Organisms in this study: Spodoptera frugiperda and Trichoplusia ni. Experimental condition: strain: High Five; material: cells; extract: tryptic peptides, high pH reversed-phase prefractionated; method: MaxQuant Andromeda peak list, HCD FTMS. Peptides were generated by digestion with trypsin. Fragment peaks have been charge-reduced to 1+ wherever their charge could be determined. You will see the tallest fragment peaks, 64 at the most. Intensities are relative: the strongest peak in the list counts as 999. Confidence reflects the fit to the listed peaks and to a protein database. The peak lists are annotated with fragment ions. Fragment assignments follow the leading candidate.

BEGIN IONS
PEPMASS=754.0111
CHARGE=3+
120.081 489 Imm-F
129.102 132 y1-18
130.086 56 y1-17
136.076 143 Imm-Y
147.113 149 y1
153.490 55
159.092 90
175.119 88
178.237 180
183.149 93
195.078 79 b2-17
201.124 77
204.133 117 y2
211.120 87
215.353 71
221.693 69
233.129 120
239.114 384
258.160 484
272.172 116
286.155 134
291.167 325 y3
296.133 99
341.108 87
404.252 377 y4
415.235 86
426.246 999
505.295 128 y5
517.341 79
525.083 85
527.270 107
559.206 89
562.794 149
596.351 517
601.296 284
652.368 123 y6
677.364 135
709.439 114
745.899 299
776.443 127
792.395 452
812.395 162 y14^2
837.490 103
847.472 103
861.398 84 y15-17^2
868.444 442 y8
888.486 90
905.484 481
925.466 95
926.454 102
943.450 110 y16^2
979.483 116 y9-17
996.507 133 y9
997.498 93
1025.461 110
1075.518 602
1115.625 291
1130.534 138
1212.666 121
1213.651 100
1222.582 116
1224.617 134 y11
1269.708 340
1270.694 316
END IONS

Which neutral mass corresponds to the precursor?
By the relation M = (m/z − 1.00728) × 3, M is 2259.011 Da.

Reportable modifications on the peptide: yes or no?
No reportable modification.

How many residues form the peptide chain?
It has 19 residues.

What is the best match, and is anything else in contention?
1. NPYFDDHFDIQDTFTLSGK 99%

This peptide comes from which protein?
Uncharacterized protein LOC113508315 (LOC113508315, A0A7E5X338, Trichoplusia ni), residues 221 to 239.

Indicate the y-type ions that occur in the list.
y1, y2, y3, y4, y5, y6, y8, y9, y11, y14 and y16.

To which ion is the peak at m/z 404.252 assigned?
The peak at m/z 404.252 is assigned to y4, which represents the last 4 residues (LSGK), charge 1+.